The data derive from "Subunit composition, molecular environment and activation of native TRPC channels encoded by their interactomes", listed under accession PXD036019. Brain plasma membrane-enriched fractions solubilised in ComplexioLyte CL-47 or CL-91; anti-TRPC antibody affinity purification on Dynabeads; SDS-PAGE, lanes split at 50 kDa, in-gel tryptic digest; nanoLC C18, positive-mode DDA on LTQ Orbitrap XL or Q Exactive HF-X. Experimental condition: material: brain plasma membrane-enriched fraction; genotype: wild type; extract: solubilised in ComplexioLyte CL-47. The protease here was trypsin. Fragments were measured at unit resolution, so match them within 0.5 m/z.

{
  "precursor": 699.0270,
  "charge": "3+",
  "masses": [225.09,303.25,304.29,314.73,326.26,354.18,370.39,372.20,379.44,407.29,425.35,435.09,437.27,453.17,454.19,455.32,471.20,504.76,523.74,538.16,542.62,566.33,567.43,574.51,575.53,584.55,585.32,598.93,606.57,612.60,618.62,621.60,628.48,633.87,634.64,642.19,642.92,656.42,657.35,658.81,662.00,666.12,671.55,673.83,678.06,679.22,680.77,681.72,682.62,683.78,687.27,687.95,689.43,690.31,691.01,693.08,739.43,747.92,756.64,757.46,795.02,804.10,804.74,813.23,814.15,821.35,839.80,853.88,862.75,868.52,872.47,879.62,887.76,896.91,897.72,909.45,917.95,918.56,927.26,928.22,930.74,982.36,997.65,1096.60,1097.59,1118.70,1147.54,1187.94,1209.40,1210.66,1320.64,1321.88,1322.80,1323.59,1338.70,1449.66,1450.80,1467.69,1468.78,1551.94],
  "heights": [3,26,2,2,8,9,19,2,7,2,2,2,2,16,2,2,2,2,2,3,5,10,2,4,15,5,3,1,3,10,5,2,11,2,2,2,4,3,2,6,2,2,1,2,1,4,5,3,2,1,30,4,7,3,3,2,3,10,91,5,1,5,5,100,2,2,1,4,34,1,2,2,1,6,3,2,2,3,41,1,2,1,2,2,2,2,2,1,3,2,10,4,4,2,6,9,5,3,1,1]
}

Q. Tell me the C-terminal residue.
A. R, arginine.

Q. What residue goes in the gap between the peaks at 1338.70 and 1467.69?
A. Gap: 128.99 | Match: glutamate (E) | Residue mass: 129.04

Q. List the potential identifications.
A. ELEVILNHTSSDEPLDKR
Confidence in the match: 0.99

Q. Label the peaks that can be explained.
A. {"y2 +KR": 303.25, "y5 +PLD": 628.48, "y5(2+)": 314.73, "y6(2+) +E": 379.44, "y10(2+)": 574.51, "y11(2+) +H": 642.92, "y13(2+) +LN": 756.64, "y14(2+) +I": 813.23, "y15(2+) +V": 862.75, "y15(3+)": 575.53, "y16(2+) +E": 927.26, "b3 +ELE": 372.20, "b5 +VI": 584.55, "b11(2+)": 612.60, "b12 +D": 1338.70, "b13 +E": 1467.69, "b16(2+) +PLD": 896.91, "y6-18": 739.43, "y6-18(2+)": 370.39, "b2-18": 225.09, "b3-18": 354.18, "b4-18": 453.17, "b5-18": 566.33, "b10-18": 1118.70, "b12-18": 1320.64, "b13-18": 1449.66, "b4-18+i": 454.19, "b5-18+i": 567.43, "b13-18+i": 1450.80, "b13+i": 1468.78}

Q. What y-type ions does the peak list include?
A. y2, y5, y6, y10, y11, y13, y14, y15 and y16.

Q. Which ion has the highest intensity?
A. m/z 813.23 is identified as y14(2+), representing the last 14 residues (ILNHTSSDEPLDKR), charge 2+.

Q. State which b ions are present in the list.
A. b3, b5, b11, b12, b13 and b16.